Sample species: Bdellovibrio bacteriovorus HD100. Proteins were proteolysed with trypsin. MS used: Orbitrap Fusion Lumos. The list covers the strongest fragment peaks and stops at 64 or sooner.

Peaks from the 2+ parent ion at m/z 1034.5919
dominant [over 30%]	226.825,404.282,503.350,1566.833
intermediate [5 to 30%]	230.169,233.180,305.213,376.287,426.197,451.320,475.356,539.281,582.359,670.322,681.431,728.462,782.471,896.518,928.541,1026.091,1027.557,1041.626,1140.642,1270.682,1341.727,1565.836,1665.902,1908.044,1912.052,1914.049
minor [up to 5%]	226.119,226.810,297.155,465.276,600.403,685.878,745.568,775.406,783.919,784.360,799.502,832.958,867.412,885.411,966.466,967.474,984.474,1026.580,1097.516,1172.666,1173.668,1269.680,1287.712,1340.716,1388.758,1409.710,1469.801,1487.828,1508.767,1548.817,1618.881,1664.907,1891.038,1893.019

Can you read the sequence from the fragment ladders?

The precursor at m/z 1034.5919 with charge 2+ has a neutral mass of 2067.169 Da.

y ladder from the C-terminus, baseline water + proton = 19.018:
y1 451.320: +432.302 = K(+304.21)
y2 582.359: +131.039 = M
y3 681.431: +99.072 = V
y4 782.471: +101.040 = T
y5 896.518: +114.047 = N
y6 1027.557: +131.039 = M
y7 1140.642: +113.085 = L/I
y8 1269.680: +129.038 = E
y9 1340.716: +71.036 = A
y11 1565.836: +225.120 = possibly P + Q (order not shown)
y12 1664.907: +99.071 = V
Beyond the last y ion, up to the whole peptide (MH+): 403.27 = V with the terminal +304.21

b ions in order from the N-terminus, measured from a proton (1.007):
b1 404.282: +403.275 = V with the terminal +304.21
b2 503.350: +99.068 = V
b3 600.403: +97.053 = P
b4 728.462: +128.059 = Q
b5 799.502: +71.040 = A
b6 928.541: +129.039 = E
b7 1041.626: +113.085 = L/I
b8 1172.666: +131.040 = M

Sequence matched: [+304.2071]-VVPQAELMNTVMK[+304.2071] (theoretical mass 2067.172 Da). Caveat: nothing in these steps tells L from I.

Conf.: 0.99
Annotation: 451.320 y1 | 582.359 y2 | 681.431 y3 | 782.471 y4 | 896.518 y5 | 1027.557 y6 | 1140.642 y7 | 1269.680 y8 | 1340.716 y9 | 1565.836 y11 | 1664.907 y12 | 832.958 y12^2 | 404.282 b1 | 503.350 b2 | 600.403 b3 | 728.462 b4 | 799.502 b5 | 928.541 b6 | 1041.626 b7 | 1172.666 b8 | 1548.817 y11-NH3 | 1469.801 b11-NH3 | 376.287 a1 | 475.356 a2 | 226.119 PQ internal | 297.155 PQA internal | 426.197 PQAE internal | 539.281 PQAEL internal | 670.322 PQAELM internal | 305.213 intact tag | 1173.668 b8 M+1 | 1341.727 y9 M+1